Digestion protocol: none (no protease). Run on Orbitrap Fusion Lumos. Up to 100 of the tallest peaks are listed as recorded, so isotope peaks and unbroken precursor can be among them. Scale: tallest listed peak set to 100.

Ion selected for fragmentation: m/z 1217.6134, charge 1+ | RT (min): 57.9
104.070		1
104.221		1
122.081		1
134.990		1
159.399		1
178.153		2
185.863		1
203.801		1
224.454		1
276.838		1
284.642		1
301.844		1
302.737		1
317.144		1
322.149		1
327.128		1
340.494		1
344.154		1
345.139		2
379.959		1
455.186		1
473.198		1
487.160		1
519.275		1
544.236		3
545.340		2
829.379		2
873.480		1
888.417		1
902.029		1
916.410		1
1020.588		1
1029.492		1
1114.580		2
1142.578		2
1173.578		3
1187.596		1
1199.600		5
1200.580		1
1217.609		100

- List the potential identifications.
  (+42.01)-SNTQAERSIIG
P(correct): 0.99

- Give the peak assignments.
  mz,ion
545.340,y5+
873.480,y8+
345.139,b3+
473.198,b4+
544.236,b5+
829.379,b7+
916.410,b8+
1029.492,b9+
1142.578,b10+
317.144,a3+
888.417,a8+
1114.580,a10+
1199.600,p-H2O+
1200.580,p-NH3+
1217.609,p+
344.154,internal NTQ